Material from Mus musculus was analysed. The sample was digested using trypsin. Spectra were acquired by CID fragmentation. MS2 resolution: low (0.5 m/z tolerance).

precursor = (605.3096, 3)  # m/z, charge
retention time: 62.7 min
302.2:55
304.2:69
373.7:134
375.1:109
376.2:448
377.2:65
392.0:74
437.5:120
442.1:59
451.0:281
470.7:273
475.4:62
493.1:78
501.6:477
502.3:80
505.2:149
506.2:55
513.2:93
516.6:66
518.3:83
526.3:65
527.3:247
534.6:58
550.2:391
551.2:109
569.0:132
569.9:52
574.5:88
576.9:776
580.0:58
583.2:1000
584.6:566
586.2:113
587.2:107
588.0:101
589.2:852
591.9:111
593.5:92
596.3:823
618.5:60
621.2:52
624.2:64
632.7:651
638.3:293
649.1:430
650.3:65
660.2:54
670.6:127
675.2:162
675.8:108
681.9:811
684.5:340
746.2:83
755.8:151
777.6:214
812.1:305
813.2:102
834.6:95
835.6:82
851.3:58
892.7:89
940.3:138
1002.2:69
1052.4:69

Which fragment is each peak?
  304.2 y2
  451.0 y3
  550.2 y4
  649.1 y5
  812.1 y6
  940.3 y7
  470.7 y7++
  534.6 y8++
  586.2 b3
  746.2 b4
  1002.2 b6
  501.6 b6++
  583.2 b7++
  632.7 b8++
  681.9 b9++
  755.8 b10++
  551.2 y4 M+1
  650.3 y5 M+1
  813.2 y6 M+1

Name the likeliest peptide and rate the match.
(tmt)-LDQC(cam)QQYVVFER [near certain]

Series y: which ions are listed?
y2, y3, y4, y5, y6, y7 and y8.

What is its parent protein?
Kalirin (Kalrn, A2CG49), residues 1099 to 1110 (not unique: other genes encoding it, 1).

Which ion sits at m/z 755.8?
The ion b10++ accounts for m/z 755.8: the first 10 residues (LDQCQQYVVF), charge 2+.

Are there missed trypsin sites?
Missed cleavages: none.